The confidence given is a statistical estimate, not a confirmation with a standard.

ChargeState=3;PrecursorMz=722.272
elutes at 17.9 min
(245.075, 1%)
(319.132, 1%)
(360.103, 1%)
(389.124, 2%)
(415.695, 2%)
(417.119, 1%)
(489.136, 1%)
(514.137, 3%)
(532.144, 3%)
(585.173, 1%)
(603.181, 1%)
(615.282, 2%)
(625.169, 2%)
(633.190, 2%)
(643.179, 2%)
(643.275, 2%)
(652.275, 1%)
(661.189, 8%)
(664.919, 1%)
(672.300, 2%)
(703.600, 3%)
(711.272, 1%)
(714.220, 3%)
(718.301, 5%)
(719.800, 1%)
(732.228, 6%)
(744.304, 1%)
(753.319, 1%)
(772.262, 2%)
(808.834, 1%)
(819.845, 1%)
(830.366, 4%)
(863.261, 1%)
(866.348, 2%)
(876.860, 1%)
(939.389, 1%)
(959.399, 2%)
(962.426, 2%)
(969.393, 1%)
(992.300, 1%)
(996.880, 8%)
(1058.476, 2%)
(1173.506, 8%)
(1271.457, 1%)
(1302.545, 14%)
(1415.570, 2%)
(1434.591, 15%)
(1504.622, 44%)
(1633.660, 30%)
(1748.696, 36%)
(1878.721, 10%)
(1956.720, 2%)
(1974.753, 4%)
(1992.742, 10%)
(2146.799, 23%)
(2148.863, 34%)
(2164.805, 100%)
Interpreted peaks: internal DE (245.075); internal DDE (360.103); a4+ (389.124); y8++ (415.695); b4+ (417.119); b5-H2O+ (514.137); b5+ (532.144); y5+ (615.282); a6+ (633.190); b6-H2O+ (643.179); y12-NH3++ (643.275); b6+ (661.189); y18+++ (664.919); y6+ (672.300); b7-H2O+ (714.220); b7+ (732.228); y14-NH3++ (744.304); y15-NH3++ (808.834); y8+ (830.366); b8+ (863.261); y16-NH3++ (866.348); y17++ (939.389); y9+ (959.399); b9+ (992.300); y18++ (996.880); y10+ (1058.476); y11+ (1173.506); y12+ (1302.545); y13-H2O+ (1415.570); y14+ (1504.622); y15+ (1633.660); y16+ (1748.696); y18-H2O+ (1974.753); y18+ (1992.742); parent+ (2164.805)
Ranked matches:
* GDDEDEAMEDVEGTGHSTDR | almost certain, 99%
Modifications: none
Molecular formula: C82H125N25O42S
Explained intensity: 74%
Bond coverage: 13 of 19
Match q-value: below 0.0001
Source protein: Pru domain-containing protein (PDIGIT_LOCUS1942, A0A9W4U5U0)
Taxon: Periconia digitata
Precursor neutral mass: 2163.794 Da

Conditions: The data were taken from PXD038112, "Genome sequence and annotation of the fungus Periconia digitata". Sample organism: Periconia digitata. Conditions of this sample: strain: Y3 (CNCM I-4278); material: mycelium. The proteins had been digested by trypsin. The mass spectrometer was timsTOF Pro.